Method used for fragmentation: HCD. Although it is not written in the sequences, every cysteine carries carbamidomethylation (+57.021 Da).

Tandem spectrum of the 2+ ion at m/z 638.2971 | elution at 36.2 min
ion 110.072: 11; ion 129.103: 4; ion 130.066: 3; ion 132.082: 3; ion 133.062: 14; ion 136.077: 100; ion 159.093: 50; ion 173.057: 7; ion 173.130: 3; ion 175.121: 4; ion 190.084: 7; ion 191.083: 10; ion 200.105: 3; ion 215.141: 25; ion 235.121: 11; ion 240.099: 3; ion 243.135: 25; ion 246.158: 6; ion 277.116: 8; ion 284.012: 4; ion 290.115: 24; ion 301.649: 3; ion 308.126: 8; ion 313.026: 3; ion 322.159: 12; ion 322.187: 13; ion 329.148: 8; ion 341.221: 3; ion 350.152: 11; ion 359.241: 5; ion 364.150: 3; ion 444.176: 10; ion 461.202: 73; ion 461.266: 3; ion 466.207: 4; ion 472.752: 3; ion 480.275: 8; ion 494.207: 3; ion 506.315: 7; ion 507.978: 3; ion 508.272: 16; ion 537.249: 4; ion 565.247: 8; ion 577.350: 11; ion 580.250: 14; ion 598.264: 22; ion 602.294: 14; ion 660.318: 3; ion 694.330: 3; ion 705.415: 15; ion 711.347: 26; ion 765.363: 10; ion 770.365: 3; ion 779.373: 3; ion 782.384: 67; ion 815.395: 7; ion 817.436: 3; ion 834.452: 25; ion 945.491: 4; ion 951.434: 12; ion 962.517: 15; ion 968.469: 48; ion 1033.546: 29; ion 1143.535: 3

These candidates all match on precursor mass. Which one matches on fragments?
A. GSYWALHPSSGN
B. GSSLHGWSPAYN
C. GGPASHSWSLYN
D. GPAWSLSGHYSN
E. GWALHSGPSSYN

A = GSYWALHPSSGN. Per candidate, the matched b and y ions number 14 for A, 3 for B, 2 for C, 2 for D and 2 for E.

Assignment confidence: very high, 99%
Fragment ions: H immonium 110.072 | y1 133.062 | Y immonium 136.077 | W immonium 159.093 | y2-NH3 173.057 | y2 190.084 | int. HP 235.121 | y3 277.116 | b3-H2O 290.115 | b3 308.126 | int. YW-CO 322.159 | int. PSSG 329.148 | int. YW 350.152 | y4 364.150 | y5-NH3 444.176 | y5 461.202 | b4 494.207 | int. WALH 508.272 | a5 537.249 | b5 565.247 | y6-H2O 580.250 | y6 598.264 | b6-H2O 660.318 | y7-NH3 694.330 | y7 711.347 | y8-NH3 765.363 | y8 782.384 | b7 815.395 | y9-NH3 951.434 | y9 968.469 | b11 1143.535